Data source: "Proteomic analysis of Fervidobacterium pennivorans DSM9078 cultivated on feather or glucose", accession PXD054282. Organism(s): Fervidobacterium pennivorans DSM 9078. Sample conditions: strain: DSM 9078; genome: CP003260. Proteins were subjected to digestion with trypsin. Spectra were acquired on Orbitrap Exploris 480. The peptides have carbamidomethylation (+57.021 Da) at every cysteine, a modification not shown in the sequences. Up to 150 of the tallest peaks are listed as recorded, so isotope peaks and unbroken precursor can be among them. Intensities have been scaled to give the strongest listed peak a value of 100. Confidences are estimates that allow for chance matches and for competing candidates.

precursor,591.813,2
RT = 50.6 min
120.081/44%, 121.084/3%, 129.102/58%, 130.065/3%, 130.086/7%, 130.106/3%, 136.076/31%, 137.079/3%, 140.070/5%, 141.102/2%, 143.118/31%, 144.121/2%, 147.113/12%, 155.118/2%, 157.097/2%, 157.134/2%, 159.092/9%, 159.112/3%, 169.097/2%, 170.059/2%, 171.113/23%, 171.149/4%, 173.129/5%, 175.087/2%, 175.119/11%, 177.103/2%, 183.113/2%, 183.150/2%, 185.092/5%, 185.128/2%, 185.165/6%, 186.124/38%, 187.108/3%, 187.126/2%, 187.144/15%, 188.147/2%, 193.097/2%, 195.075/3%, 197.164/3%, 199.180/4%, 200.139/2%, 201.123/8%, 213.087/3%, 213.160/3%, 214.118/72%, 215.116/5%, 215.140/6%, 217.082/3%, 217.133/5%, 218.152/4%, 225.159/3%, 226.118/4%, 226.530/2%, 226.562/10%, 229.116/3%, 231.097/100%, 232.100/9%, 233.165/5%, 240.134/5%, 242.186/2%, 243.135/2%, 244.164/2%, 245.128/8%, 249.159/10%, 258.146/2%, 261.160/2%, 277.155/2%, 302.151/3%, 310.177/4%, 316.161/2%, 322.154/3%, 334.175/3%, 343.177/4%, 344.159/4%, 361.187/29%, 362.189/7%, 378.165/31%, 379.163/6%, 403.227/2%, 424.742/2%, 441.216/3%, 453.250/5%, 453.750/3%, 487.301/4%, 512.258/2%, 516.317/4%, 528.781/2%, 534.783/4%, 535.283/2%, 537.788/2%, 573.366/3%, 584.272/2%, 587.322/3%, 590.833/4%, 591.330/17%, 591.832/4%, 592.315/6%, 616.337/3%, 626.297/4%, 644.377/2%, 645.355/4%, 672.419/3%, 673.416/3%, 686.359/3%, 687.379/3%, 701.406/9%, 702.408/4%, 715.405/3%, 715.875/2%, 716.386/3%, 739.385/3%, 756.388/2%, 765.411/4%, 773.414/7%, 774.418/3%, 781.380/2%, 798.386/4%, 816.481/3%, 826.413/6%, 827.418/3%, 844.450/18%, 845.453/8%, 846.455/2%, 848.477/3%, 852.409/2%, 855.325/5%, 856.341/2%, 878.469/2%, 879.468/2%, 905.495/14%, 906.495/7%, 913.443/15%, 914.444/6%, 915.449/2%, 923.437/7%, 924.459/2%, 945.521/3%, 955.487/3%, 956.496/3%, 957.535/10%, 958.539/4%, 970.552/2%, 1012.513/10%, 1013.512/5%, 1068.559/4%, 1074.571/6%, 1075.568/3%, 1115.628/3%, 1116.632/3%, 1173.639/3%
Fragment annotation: y1 = 147.113; y2 = 310.177; y3 = 441.216; y4 = 512.258; y5 = 626.297; y6 = 739.385; y7 = 826.413; y8 = 913.443; y9 = 1012.513; b2 = 171.113; y1-H2O = 129.102; y1-NH3 = 130.086; a2 = 143.118; a3 = 242.186; immonium Y = 136.076; y1-H2O M+1 = 130.106; immonium Y M+1 = 137.079; a2 M+1 = 144.121; y7 M+1 = 827.418; y8 M+1 = 914.444; y8 M+2 = 915.449; y9 M+1 = 1013.512
Suggested sequence: AVVSSLNAMYK
Confidence: 0.99
Molecular formula: C52H87N13O16S | Calculated monoisotopic mass: 1181.6114 Da | Explained intensity: 22% | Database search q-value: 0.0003 | From protein: Ion-translocating oxidoreductase complex subunit G (rnfG, H9U9Z6) | Position in protein: 212-222 | Neutral mass: 1181.611 Da
Probably mixed in: KLVTDEKIAQELVER, 3+, precursor 591.00. Ions: y1 = 175.119; y3 = 403.227; y4 = 516.317; y5 = 645.355; y6 = 773.414; y7 = 844.450; y8 = 957.535